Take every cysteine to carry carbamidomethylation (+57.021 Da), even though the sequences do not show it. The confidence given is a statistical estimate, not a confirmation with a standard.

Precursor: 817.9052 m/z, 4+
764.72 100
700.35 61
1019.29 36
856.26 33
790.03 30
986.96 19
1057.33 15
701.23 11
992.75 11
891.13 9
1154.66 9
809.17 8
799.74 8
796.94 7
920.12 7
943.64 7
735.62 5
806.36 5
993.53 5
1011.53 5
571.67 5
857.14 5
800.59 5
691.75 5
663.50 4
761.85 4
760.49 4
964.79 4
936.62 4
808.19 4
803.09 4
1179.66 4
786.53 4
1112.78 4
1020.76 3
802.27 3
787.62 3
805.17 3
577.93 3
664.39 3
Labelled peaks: none made
Putative IDs: no confident match

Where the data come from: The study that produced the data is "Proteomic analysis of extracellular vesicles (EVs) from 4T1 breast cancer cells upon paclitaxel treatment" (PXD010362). The sample was prepared from Mus musculus. Conditions of this sample: strain: 4T1; material: extracellular vesicles; treatment: paclitaxel; time: 72 h; medium: EV-depleted medium with 5% FBS. What were the spectra measured on? LTQ Orbitrap Elite. Fragments were measured at unit resolution, so match them within 0.5 m/z.